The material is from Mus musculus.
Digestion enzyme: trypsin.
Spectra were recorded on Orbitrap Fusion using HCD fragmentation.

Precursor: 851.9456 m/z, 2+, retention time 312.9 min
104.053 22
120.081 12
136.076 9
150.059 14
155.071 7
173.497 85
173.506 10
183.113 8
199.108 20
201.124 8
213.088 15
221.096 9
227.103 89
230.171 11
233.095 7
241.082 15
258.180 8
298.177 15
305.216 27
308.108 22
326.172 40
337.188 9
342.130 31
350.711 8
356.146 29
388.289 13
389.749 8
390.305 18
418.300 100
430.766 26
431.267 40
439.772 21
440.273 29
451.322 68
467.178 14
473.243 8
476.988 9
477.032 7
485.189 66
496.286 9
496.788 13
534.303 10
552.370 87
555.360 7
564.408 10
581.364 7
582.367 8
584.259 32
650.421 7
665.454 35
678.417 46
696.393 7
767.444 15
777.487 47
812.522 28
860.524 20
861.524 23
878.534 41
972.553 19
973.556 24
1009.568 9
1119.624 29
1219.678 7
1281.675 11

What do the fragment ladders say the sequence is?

At charge 2+, a precursor m/z of 851.9456 gives a neutral mass of 1701.877 Da.

y series from the C-terminal end, starting value H2O + H+ (19.018):
y1 451.322: +432.304 = K(+304.21)
y2 552.370: +101.048 = T
y3 665.454: +113.084 = L/I
y4 812.522: +147.068 = F
y5 972.553: +160.031 = C(+57.02)
y6 1119.624: +147.071 = F
Remaining mass between the last y ion and MH+: 583.26 = a gap, left open

Beginning at a proton (1.007), read the b ions from the N-terminus:
b? 356.146: +355.139 = a gap, left open
b? 485.189: +129.043 = E
b? 584.259: +99.070 = V

Reading, N- to C-terminus: [355.139 Da]EVFC(+57.02)FLTK(+304.21) (unresolved stretches are given as masses). Mass does not tell L from I, so L stands for either.

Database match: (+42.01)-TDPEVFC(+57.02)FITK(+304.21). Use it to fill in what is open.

355.139: (+42.01)-TDP, 355.138 by calculation
Whole peptide: calculated 1701.861 Da, measured 1701.877.

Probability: 0.90
What each peak is: 120.081 immonium F, 241.082 b2-H2O, 305.216 whole tag, 326.172 int(PEV), 342.130 int(DPE), 356.146 b3, 451.322 y1, 467.178 b4-H2O, 473.243 int(PEVF), 485.189 b4, 552.370 y2, 584.259 b5, 665.454 y3, 812.522 y4, 972.553 y5, 1119.624 y6